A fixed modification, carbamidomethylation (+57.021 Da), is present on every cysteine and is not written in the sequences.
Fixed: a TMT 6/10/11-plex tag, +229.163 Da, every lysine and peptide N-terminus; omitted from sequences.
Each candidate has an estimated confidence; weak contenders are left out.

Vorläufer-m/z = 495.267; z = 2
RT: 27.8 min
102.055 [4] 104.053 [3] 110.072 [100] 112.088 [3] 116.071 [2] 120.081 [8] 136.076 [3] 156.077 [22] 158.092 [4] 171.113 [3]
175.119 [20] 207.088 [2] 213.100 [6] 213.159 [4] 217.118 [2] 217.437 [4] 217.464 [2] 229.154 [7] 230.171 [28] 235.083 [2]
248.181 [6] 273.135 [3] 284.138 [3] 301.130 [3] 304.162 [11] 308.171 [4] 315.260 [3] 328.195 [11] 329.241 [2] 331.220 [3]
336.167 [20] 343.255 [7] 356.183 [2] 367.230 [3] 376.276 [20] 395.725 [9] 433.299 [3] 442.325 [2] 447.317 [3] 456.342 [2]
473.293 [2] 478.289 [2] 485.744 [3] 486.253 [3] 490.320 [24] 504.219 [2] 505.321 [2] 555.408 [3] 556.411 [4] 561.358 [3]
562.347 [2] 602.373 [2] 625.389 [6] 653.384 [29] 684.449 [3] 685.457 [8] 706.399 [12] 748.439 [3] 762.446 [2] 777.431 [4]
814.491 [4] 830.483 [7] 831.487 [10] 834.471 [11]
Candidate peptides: {"TFLDAGH": "high, 95%"}
Modified residues: only the fixed ones; Elemental formula: C42[13C]4H69N10[15N]O13; Share of listed intensity explained: 40%; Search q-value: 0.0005; Protein's organism: Rattus norvegicus; Stretches of unproven order: L3-D4
Annotation: [(110.072, "imm. H"), (230.171, "intact tag"), (156.077, "y1"), (706.399, "b4"), (834.471, "b6"), (120.081, "imm. F"), (213.100, "y2"), (777.431, "b5"), (284.138, "y3"), (331.220, "b1"), (478.289, "b2")]

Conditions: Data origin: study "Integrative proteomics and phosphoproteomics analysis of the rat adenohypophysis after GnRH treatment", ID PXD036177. Sample: Rattus norvegicus. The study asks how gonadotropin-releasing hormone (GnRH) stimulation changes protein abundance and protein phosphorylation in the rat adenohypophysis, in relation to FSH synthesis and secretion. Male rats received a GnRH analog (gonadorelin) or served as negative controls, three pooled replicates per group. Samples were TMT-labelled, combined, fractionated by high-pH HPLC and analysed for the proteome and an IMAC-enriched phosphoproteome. Sample conditions: material: adenohypophysis; multiplexed conditions: negative control and GnRH (gonadorelin) treated. Digestion protease: trypsin. Fragmentation by HCD; spectra measured on Q Exactive HF.